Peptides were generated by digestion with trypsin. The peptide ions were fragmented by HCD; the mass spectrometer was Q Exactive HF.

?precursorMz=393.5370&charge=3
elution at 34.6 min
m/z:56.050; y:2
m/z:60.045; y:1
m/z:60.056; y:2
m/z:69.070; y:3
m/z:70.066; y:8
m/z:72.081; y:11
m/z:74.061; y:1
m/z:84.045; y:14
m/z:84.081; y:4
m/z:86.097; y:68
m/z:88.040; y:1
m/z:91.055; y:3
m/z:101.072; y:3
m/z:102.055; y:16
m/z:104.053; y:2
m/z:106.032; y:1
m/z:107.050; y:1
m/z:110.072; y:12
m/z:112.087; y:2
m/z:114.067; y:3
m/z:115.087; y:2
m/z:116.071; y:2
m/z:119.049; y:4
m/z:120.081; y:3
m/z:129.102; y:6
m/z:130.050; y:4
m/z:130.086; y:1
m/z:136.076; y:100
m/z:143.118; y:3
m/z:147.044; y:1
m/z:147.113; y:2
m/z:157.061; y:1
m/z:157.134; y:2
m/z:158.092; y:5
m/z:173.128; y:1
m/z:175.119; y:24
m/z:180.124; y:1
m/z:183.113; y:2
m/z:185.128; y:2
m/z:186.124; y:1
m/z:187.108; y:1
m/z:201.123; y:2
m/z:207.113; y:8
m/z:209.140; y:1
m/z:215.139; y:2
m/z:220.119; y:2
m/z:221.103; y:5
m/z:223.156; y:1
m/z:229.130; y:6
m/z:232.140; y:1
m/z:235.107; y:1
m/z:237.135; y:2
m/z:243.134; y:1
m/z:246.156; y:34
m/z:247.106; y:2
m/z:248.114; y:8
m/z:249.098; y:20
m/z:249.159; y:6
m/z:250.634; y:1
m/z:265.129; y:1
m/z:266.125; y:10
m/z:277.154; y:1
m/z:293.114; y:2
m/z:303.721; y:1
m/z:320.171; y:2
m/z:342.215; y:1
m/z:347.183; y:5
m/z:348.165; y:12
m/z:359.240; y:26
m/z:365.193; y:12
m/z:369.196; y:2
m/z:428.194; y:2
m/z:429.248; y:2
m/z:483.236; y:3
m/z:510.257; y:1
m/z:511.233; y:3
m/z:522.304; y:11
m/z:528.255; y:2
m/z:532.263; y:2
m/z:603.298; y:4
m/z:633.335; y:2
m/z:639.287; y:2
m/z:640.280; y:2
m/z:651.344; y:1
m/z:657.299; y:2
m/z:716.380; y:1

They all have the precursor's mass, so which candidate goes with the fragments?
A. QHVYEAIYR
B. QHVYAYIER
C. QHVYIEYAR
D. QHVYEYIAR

Option D: QHVYEYIAR.

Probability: 99%
Annotated peaks: 175.12 -> y1, 246.16 -> y2, 359.24 -> y3, 180.12 -> y3(2+), 522.30 -> y4, 651.34 -> y5, 266.13 -> b2, 365.19 -> b3, 528.26 -> b4, 657.30 -> b5, 158.09 -> y1-NH3, 229.13 -> y2-NH3, 342.22 -> y3-NH3, 633.34 -> y5-H2O, 248.11 -> b2-H2O, 249.10 -> b2-NH3, 347.18 -> b3-H2O, 348.17 -> b3-NH3, 511.23 -> b4-NH3, 639.29 -> b5-H2O, 101.07 -> a1, 157.13 -> internal IA-CO, 185.13 -> internal IA, 209.14 -> internal HV-CO, 237.14 -> internal HV, 249.16 -> internal YI-CO, 277.15 -> internal YI, 293.11 -> internal YE, 72.08 -> imm. V, 84.05 -> imm. E-H2O, 86.10 -> imm. L/I, 102.06 -> imm. E, 110.07 -> imm. H, 112.09 -> imm. R-NH3, 136.08 -> imm. Y